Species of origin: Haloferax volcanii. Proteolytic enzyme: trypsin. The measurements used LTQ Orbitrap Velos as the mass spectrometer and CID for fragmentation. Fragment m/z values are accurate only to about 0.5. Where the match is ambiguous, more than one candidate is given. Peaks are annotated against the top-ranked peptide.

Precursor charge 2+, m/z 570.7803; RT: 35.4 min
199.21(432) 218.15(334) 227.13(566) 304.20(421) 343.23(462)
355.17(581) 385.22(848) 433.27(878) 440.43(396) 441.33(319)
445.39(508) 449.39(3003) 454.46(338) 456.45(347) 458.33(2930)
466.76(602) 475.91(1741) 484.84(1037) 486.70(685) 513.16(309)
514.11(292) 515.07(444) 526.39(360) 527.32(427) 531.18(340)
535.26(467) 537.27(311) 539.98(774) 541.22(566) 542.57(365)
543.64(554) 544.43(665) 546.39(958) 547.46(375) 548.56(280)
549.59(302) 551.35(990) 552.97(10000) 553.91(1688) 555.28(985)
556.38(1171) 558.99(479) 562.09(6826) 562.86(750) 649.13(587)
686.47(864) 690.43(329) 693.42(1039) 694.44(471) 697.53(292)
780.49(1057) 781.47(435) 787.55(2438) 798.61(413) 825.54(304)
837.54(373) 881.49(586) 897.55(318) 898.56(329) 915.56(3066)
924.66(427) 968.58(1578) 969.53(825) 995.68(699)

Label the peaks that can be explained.
y2 = 304.20, y3 = 433.27, y4 = 546.39, y5 = 693.42, y6 = 780.49, y7 = 881.49, y8 = 968.58, y8^2 = 484.84, b8 = 837.54, y8-18^2 = 475.91, b4-18 = 343.23, b7-18 = 690.43, parent-18^2 = 562.09, y4 13C = 547.46, y5 13C = 694.44, y6 13C = 781.47, y8 13C = 969.53

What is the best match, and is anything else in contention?
ATSTSFLEER
Probability correct: 99%